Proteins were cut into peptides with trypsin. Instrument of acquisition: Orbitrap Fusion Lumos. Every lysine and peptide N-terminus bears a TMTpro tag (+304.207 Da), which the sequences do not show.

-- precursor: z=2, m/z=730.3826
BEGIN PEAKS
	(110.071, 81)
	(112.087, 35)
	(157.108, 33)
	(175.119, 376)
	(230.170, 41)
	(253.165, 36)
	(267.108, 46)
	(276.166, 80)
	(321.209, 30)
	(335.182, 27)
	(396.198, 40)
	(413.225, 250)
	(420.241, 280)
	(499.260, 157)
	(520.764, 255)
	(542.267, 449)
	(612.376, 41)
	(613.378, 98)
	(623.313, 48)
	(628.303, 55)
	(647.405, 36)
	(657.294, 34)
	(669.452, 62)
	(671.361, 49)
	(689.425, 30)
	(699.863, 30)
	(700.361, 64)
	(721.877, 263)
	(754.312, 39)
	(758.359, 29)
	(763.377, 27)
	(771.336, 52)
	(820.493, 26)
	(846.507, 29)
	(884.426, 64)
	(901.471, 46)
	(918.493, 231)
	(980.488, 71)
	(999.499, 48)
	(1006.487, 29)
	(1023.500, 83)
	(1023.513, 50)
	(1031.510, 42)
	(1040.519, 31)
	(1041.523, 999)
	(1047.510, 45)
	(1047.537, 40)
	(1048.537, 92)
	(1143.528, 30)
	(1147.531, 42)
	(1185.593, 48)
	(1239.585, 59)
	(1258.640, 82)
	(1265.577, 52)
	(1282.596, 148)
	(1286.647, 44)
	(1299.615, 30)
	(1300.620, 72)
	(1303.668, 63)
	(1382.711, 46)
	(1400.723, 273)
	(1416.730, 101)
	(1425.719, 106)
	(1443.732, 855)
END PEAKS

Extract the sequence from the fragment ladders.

Taking the precursor at m/z 730.3826 with its charge of 2+, we get a neutral mass of 1458.751 Da.

y ladder as read from the C-terminus, with water plus a proton (19.018) as the base:
y1 175.119: +156.101 = R
y2 276.166: +101.047 = T
y3 413.225: +137.059 = H
y4 542.267: +129.042 = E
y5 657.294: +115.027 = D
y6 771.336: +114.042 = N
y8 1040.519: +269.183 = maybe L/I + R; order not shown
Last y -> MH+ (whole peptide): 419.24 = D with the terminal +304.21

In the b series, reading runs from the N-terminus and begins at a proton (1.007):
b1 420.241: +419.234 = D with the terminal +304.21
b3 689.425: +269.184 = maybe L/I + R; order not shown
b5 918.493: +229.068 = maybe D + N; order not shown
b6 1047.537: +129.044 = E
End of the b ladder to MH+ - H2O: 394.21 = a gap that this step does not resolve

Reading, N- to C-terminus: D<269.184>NDEHTR (unresolved stretches are given as masses).

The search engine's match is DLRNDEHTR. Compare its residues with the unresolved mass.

LR accounts for the 269.184 gap (calc. 269.185).
Total: 1458.750 Da calculated, 1458.751 Da from the precursor.

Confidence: firm, 99%
Assigned peaks: [(110.071, "H immonium"), (112.087, "R-NH3 immonium"), (157.108, "y1-H2O"), (175.119, "y1"), (276.166, "y2"), (396.198, "y3-NH3"), (413.225, "y3"), (420.241, "b1"), (499.260, "LRND internal"), (520.764, "y8 2+"), (542.267, "y4"), (657.294, "y5"), (689.425, "b3"), (754.312, "y6-NH3"), (771.336, "y6"), (901.471, "b5-NH3"), (918.493, "b5"), (1023.500, "y8-NH3"), (1040.519, "y8"), (1047.537, "b6")]